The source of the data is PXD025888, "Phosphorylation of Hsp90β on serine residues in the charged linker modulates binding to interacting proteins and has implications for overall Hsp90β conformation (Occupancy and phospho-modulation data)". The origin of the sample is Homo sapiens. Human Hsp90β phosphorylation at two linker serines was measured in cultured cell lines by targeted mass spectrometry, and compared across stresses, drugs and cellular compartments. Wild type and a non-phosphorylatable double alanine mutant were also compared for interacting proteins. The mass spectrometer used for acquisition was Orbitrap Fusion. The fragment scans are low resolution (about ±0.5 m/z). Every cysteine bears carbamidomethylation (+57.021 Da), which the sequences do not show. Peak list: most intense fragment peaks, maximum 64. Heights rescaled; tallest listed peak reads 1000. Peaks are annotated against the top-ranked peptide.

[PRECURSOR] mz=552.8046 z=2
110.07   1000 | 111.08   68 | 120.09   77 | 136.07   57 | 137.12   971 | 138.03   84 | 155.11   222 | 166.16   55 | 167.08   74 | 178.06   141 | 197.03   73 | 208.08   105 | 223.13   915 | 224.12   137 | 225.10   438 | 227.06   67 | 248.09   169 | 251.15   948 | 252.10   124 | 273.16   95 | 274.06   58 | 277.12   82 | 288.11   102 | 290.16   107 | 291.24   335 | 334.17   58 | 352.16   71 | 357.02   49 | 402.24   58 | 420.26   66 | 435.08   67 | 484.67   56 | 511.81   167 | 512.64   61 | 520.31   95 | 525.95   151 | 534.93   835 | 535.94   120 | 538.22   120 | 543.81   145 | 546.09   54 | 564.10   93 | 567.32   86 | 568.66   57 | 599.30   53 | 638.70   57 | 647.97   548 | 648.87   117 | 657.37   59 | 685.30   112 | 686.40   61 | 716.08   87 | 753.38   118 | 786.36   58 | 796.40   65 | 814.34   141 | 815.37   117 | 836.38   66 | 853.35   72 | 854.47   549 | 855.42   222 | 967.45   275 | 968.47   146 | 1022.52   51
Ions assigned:
155.11 y1 +K(+8)
291.24 y2 +K(+8)
420.26 y3 +E
567.32 y4 +F
753.38 y6 +GE
854.47 y7 +T
967.45 y8 +L
251.15 b2 +HL
352.16 b3 +T
538.22 b5 +GE
685.30 b6 +F
814.34 b7 +E
137.12 y1-H2O
273.16 y2-H2O
402.24 y3-H2O
836.38 y7-H2O
334.17 b3-H2O
520.31 b5-H2O
796.40 b7-H2O
223.13 a2
657.37 a6
786.36 a7
543.81 precursor-H2O 2+
120.09 Imm-F
686.40 b6 isotope
855.42 y7 isotope
968.47 y8 isotope
Potential peptides:
1. HLTGEFEK(+8)K(+8) [99%]
Calculated monoisotopic mass: 1103.5946 Da; Mass error: +0.0 ppm; Explained intensity: 52%; Source protein: GTP-binding nuclear protein Ran (RAN, P62826)